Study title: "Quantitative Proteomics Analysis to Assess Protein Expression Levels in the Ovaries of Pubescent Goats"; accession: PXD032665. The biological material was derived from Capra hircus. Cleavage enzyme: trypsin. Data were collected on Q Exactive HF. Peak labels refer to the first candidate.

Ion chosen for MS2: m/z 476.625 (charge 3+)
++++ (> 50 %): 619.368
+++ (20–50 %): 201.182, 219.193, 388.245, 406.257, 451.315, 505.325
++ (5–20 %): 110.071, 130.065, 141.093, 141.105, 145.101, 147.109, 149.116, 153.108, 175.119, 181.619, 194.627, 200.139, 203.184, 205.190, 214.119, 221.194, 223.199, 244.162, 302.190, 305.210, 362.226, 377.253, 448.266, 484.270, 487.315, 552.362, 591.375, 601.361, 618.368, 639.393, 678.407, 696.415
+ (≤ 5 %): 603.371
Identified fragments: 619.368 (b3), 406.257 (b1), 451.315 (y1), 505.325 (b2), 696.415 (y4), 305.210 (cleaved tag), 487.315 (b2-H2O), 552.362 (y2), 639.393 (y3), 591.375 (a3), 678.407 (y4-H2O), 214.119 (internal VN), 601.361 (b3-H2O)
First choice: [+304.2054]-TVNIGSTK[+304.2054], probability 99%
Mods: an iTRAQ 8-plex tag on the N-terminus and an iTRAQ 8-plex tag on K8
Calculated mass: 1426.8605 Da
Bond coverage: 7 of 7
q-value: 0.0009
Residues whose order the peaks leave open: none